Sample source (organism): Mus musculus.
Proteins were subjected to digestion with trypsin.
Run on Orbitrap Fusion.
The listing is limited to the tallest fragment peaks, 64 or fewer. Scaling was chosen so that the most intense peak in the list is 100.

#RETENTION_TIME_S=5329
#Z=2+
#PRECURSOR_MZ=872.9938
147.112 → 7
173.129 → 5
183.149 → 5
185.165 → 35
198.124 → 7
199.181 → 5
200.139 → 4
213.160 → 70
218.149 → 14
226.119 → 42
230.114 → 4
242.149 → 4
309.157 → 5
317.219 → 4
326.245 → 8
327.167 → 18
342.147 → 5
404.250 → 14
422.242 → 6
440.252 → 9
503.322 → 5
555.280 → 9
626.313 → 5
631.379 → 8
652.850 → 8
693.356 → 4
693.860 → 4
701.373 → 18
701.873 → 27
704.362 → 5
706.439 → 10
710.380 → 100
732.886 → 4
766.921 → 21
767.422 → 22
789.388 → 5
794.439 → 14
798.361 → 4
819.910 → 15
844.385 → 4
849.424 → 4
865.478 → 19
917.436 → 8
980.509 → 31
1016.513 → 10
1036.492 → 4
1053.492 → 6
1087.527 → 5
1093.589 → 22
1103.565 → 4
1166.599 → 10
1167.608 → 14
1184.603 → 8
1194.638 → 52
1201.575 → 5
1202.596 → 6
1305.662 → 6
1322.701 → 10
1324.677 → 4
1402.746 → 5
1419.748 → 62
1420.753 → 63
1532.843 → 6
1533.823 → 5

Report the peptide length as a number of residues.
Residue count: 16.

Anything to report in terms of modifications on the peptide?
No, nothing to report.

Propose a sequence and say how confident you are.
VILPQTLDAYQVSVAK
Confidence: 99%

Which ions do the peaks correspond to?
147.112 y(1), 185.165 a(2), 198.124 int PQ-CO, 200.139 y(2)-H2O, 213.160 b(2), 218.149 y(2), 226.119 int PQ, 230.114 int QT, 309.157 int PQT-H2O, 317.219 y(3), 326.245 b(3), 327.167 int PQT, 404.250 y(4), 440.252 int LPQT, 503.322 y(5), 555.280 int PQTLD, 626.313 int PQTLDA, 631.379 y(6), 652.850 y(12)-H2O++, 701.373 y(13)-H2O++, 701.873 y(13)-NH3++, 710.380 y(13)++, 766.921 y(14)++, 767.422 y(14)++ M+1, 794.439 y(7), 865.478 y(8), 980.509 y(9), 1093.589 y(10), 1194.638 y(11), 1305.662 y(12)-NH3, 1322.701 y(12), 1419.748 y(13), 1420.753 y(13) M+1, 1532.843 y(14), 1533.823 y(14) M+1

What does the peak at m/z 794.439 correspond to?
The signal at m/z 794.439 is annotated y(7): the last 7 residues (YQVSVAK), charge 1+.